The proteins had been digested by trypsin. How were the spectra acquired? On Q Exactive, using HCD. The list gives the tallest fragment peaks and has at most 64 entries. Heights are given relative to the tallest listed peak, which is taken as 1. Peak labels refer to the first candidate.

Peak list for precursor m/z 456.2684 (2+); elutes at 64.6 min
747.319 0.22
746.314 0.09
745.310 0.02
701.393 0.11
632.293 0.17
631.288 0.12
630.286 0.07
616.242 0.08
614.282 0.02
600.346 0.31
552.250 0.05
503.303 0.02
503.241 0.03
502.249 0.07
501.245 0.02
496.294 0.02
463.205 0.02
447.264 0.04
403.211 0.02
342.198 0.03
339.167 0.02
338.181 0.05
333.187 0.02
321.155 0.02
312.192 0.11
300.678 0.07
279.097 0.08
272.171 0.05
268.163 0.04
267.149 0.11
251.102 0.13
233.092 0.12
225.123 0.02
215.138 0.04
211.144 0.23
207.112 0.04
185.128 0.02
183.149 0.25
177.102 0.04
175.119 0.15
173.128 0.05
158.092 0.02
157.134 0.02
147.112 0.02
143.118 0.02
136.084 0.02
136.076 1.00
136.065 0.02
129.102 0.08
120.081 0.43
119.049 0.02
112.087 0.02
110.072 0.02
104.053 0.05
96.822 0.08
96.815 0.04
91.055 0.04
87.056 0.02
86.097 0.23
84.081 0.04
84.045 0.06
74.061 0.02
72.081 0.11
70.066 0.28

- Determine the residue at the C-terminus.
  R (arginine).

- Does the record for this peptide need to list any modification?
  No, none.

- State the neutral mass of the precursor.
  Neutral mass = 2 × (m/z − 1.00728) = 910.522 Da.

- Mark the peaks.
  175.119 [y1] | 333.187 [y3] | 600.346 [y6] | 300.678 [y6(2+)] | 701.393 [y7] | 211.144 [b2] | 312.192 [b3] | 158.092 [y1-NH3] | 342.198 [y7-H2O(2+)] | 183.149 [a2] | 447.264 [precursor-H2O(2+)] | 268.163 [int(PAV)] | 70.066 [Imm-P] | 72.081 [Imm-V] | 74.061 [Imm-T] | 86.097 [Imm-L/I] | 112.087 [Imm-R-NH3]

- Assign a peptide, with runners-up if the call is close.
  PLTPAVSAR
Match probability: 95%